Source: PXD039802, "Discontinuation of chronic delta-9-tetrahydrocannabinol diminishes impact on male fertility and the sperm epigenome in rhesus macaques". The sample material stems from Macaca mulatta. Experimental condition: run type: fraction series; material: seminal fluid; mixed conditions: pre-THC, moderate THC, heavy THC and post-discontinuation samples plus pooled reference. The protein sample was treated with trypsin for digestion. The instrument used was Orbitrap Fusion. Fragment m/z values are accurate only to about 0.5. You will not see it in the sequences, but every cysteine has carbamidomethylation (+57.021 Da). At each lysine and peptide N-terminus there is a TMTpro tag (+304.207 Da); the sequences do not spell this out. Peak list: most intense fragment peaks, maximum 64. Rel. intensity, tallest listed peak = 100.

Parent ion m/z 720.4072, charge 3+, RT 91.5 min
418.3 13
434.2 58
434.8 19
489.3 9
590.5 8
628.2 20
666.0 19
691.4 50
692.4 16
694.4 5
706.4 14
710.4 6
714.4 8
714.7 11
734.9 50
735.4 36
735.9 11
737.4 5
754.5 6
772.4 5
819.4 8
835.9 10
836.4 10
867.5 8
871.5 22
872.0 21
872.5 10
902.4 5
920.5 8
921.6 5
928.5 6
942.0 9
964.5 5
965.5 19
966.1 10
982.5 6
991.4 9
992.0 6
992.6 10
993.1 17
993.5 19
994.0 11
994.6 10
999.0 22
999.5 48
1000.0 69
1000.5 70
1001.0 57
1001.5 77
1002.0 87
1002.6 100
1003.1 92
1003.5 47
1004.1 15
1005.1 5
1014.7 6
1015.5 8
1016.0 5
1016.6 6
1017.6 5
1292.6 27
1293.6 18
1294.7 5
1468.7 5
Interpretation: LASDGATWADIFKR - high
PTMs: only the fixed ones | Precursor error: -1.6 ppm | Explained intensity: 29% | Bond coverage: 10 of 13 | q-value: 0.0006 | Order not fixed by the main ion series: S3-D4, W8-A9, F12-K13
Marked peaks: 418.3 [b1], 434.2 [y4^2+], 489.3 [b2], 590.5 [y2-NH3], 691.4 [b4], 692.4 [b4 13C], 694.4 [b11-H2O^2+], 706.4 [y9^2+], 714.7 [precursor-H2O^3+], 734.9 [y10^2+], 754.5 [y3], 819.4 [b6], 835.9 [y12^2+], 867.5 [y4], 871.5 [y13^2+], 902.4 [b7-H2O], 920.5 [b7], 921.6 [b7 13C], 964.5 [y5-H2O], 965.5 [y5-NH3], 982.5 [y5], 993.5 [b13^2+], 1292.6 [b10], 1293.6 [b10 13C], 1468.7 [y10]